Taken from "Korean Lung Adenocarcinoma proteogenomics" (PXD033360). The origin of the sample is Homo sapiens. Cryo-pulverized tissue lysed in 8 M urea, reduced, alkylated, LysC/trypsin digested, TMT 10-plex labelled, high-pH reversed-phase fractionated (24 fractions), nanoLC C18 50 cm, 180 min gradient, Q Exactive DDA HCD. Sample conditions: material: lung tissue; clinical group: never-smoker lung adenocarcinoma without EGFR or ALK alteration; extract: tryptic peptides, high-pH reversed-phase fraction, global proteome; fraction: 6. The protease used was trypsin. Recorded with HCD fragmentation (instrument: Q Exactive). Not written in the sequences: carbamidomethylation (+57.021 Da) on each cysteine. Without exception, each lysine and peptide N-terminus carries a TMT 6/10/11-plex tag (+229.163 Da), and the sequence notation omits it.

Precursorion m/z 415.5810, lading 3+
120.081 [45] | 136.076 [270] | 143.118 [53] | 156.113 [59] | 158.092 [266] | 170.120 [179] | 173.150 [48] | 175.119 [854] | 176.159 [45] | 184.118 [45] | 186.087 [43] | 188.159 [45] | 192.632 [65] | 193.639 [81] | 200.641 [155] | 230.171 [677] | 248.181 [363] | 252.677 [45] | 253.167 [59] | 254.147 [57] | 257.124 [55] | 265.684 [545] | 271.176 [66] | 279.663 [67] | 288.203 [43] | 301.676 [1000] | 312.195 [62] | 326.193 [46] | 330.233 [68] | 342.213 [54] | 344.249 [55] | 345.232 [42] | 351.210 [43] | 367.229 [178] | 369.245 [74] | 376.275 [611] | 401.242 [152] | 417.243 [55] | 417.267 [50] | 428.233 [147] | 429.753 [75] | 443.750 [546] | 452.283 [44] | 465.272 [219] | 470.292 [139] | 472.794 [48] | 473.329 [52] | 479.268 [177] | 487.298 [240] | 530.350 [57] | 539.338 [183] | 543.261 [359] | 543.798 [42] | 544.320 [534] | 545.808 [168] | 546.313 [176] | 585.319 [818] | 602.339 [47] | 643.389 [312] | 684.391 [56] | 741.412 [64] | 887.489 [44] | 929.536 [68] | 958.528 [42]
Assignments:
* 175.119 = y1
* 288.203 = y2
* 487.298 = y5
* 544.320 = y6
* 643.389 = y7
* 193.639 = b1^2
* 602.339 = b3
* 301.676 = b3^2
* 351.210 = b4^2
* 443.750 = b7^2
* 479.268 = b8^2
* 158.092 = y1-NH3
* 271.176 = y2-NH3
* 342.213 = y3-NH3
* 470.292 = b2-NH3
* 585.319 = b3-NH3
* 684.391 = b4-NH3
* 741.412 = b5-NH3
* 186.087 = int(GAG)
* 257.124 = int(GAGA)
* 230.171 = whole tag
Rank 1: RTDVGAGALR (confidence 0.99)
Elemental formula: C49[13C]4H94N17[15N]O16 | Theoretical neutral mass: 1243.7200 Da | Precursor mass error: +1.0 ppm | Intensity explained: 54% | Bond coverage: 7 of 9 | Protein: TP53-binding protein 1 (TP53BP1, Q12888) | Position in protein: 1449-1458 | Species: Homo sapiens | Precursor neutral mass: 1243.721 Da | Order not fixed by the main ion series: T2-D3, A6-G7